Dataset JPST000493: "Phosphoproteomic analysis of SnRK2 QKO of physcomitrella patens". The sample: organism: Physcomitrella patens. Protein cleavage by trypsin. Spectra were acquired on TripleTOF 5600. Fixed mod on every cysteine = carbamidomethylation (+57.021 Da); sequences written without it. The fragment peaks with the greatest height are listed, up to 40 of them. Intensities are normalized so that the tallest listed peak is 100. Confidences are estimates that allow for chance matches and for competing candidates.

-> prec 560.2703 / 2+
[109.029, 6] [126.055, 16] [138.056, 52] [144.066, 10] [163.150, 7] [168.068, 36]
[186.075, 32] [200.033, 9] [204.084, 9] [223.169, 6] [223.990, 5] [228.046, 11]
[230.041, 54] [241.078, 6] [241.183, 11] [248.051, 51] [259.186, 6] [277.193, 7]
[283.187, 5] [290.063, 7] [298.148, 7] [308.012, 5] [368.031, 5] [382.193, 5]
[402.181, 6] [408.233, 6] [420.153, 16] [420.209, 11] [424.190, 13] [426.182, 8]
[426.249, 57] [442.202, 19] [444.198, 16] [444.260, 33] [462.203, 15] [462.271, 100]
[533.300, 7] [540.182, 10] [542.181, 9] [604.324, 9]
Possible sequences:
1. [Gln->pyro-Glu]-QFQEALSDAK: 90%
Calculated monoisotopic mass: 1118.5244 Da
Matched intensity: 4%
Bond coverage: 3 of 9
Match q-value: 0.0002
Neutral mass: 1118.526 Da
Order not fixed by the main ion series: Q1-E4, S7-K10
Peak annotations: 420.209 (y4), 533.300 (y5), 604.324 (y6)